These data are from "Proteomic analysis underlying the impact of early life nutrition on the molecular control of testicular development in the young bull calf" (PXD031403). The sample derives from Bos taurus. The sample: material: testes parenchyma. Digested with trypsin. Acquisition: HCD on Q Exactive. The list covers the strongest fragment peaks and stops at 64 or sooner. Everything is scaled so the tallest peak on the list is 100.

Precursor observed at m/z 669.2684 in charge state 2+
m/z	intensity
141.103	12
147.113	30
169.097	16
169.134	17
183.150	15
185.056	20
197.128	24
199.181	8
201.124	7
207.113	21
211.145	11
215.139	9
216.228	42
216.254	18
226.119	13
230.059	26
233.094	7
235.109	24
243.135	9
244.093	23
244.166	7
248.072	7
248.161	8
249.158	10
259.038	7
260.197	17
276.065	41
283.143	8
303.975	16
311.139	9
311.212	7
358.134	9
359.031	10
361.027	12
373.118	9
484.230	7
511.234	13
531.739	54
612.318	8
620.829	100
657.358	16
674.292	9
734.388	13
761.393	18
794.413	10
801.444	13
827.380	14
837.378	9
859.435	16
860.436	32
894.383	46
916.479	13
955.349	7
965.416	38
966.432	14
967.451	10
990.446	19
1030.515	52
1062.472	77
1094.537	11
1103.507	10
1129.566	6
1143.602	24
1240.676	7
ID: C(cam)DPAGYYC(cam)GFK 99%
Mods: carbamidomethylation on C1 and carbamidomethylation on C8 | Elemental formula: C59H80N14O18S2 | Calculated monoisotopic mass: 1336.5216 Da | Cleavages seen: 6 of 10 | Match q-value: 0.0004 | Organism: Bos taurus | Neutral mass: 1336.522 Da | Order not fixed by the main ion series: C1-D2, G5-Y6, C8-F10
Assigned peaks: y1 147.113, int. PAG 226.119, a2 248.072, b2 276.065, b3 373.118, y4 511.234, y9++ 531.739, y5 674.292, y7 894.383, y8 965.416, y9 1062.472